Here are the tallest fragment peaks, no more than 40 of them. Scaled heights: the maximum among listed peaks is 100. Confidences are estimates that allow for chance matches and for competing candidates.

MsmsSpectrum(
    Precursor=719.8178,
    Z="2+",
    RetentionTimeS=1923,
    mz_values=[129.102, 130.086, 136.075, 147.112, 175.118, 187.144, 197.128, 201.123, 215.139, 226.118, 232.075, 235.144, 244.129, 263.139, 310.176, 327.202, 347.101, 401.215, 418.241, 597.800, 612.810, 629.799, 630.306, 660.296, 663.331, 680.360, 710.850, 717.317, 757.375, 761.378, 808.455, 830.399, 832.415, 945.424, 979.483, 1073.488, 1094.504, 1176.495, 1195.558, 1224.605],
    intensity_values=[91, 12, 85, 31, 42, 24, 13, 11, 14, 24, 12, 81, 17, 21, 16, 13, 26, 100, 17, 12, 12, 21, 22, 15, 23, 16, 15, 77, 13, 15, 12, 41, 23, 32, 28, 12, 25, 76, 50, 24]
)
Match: YVCQDIGGSDPER
Est. probability: 0.99
PTMs: none; Elemental formula: C59H91N17O23S; Precursor mass error: +1.1 ppm; Share of listed intensity explained: 51%; Bonds covered: 8 of 12; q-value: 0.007; Measured neutral mass: 1437.621 Da
Peak annotations: 136.075 imm(Y); 175.118 y1; 232.075 internal CQ; 235.144 a2; 263.139 b2; 347.101 internal CQD; 401.215 y3; 660.296 y6; 717.317 y7; 830.399 y8; 945.424 y9; 1073.488 y10; 1176.495 y11

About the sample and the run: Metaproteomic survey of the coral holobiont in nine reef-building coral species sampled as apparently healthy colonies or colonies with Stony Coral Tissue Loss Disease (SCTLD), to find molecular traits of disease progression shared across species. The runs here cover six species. Conditions of this sample: organism: Meandrina meandrites; material: coral nubbin (tissue with skeleton). Digest: trypsin. Instrument used: Orbitrap Fusion Lumos.